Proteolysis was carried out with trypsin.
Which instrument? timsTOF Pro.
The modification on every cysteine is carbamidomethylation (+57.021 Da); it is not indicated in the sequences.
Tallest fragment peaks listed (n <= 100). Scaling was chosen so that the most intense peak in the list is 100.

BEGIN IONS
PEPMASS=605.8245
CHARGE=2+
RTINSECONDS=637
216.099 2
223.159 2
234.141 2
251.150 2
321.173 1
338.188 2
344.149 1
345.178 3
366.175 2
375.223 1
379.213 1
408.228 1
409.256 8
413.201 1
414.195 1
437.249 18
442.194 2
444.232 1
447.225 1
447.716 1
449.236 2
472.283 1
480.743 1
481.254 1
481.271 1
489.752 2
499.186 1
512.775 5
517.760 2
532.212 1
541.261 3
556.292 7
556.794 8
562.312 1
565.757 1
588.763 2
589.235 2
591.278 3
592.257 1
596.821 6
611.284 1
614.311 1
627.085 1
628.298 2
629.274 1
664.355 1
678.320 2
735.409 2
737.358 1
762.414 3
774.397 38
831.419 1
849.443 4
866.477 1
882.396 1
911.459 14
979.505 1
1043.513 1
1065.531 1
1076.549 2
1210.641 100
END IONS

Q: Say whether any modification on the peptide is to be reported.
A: None to report.

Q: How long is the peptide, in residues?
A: Residue count: 11.

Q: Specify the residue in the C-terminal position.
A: Lysine, written K.

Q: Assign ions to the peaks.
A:
234.141	y2 +SK
449.236	y4 +SQ
562.312	y5 +L
774.397	y7 +PD
911.459	y8 +H
512.775	y9^2 +L
556.292	y10^2 +S
437.249	b4
762.414	b7 +PDL
849.443	b8 +S
345.178	y3-NH3
447.225	y8-H2O^2
447.716	y8-NH3^2
480.743	b9-NH3^2
409.256	a4
596.821	precursor-H2O^2
1210.641	precursor
413.201	int PDLS
541.261	int PDLSQ
556.794	y10^2 iso1

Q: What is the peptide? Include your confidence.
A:
* VSLHPDLSQSK (almost certain)

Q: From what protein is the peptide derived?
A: Sorting nexin-4 (SNX4, P47057), residues 134 to 144.

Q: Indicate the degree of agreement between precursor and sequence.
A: Compared with the calculated m/z (605.8250), the error amounts to -0.7 ppm.

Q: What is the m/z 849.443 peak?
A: The ion observed at m/z 849.443 is b8. It represents the first 8 residues (VSLHPDLS), charge 1+.